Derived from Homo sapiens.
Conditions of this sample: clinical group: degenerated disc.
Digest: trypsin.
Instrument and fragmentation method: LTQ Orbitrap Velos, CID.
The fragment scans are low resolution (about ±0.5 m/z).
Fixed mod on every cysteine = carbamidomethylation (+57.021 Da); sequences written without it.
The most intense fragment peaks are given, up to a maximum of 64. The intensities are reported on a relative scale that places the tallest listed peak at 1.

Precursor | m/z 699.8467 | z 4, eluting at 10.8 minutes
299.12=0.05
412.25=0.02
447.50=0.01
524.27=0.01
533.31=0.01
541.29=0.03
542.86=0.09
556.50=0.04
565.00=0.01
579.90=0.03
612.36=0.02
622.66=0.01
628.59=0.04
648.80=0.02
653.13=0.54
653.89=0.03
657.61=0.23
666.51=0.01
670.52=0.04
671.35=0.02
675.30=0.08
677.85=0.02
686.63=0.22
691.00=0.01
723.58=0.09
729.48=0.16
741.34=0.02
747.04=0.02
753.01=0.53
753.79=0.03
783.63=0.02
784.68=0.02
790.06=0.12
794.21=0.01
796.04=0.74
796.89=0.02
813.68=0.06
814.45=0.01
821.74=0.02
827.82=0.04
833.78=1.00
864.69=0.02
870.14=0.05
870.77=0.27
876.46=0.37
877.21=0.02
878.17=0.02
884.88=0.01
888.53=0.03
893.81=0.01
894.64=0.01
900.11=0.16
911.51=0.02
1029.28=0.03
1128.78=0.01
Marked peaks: 670.52: y6, 911.51: y8, 556.50: y10²⁺, 813.68: y14²⁺, 542.86: y14³⁺, 1029.28: y17²⁺, 686.63: y17³⁺, 729.48: y18³⁺, 753.01: y19³⁺, 796.04: y20³⁺, 833.78: y21³⁺, 876.46: y22³⁺, 299.12: b3, 412.25: b4, 541.29: b5, 790.06: y20-H2O³⁺ or y20-NH3³⁺, 900.11: y23³⁺ or b8, 671.35: y6 iso1
Peptide matches:
1. VAQLEAQCQE(me)PCKD(me)TVQIHDITGK	tentative, 55%
2. VAQLEAQCQE(me)PCK(me)DTVQIHDITGK	doubtful, 25%
The fragments leave the site open.
Observed mass: 2795.358 Da